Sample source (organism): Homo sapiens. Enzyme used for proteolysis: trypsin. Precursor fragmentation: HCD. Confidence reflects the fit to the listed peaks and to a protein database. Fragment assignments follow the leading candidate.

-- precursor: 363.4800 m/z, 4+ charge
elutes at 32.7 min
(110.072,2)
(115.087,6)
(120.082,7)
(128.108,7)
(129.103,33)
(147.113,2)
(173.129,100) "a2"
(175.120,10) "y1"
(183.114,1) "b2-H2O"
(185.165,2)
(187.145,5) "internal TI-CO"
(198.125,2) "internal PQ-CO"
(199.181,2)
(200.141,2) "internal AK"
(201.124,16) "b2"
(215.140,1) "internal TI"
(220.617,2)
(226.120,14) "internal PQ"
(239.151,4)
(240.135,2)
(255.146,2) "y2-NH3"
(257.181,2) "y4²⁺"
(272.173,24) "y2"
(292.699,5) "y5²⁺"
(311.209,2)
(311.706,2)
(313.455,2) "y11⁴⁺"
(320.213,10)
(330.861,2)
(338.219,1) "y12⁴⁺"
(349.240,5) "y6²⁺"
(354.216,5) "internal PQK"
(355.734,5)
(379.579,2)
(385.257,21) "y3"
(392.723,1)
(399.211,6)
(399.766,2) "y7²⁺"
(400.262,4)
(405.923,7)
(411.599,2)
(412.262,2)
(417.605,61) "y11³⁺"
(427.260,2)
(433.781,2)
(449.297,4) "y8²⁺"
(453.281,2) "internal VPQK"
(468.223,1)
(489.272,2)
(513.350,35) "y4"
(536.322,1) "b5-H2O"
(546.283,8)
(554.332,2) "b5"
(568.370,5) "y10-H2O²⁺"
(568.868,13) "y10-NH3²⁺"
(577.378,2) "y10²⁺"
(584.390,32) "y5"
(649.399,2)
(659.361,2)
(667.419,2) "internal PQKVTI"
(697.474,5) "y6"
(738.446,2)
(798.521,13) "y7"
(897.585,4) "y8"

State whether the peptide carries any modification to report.
No modification to report.

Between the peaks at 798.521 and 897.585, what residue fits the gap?
The gap equals 99.064 and corresponds to valine (V), which has a residue mass of 99.068.

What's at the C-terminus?
R, that is, arginine.

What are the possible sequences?
TVPQKVTIAKIPR [0.90]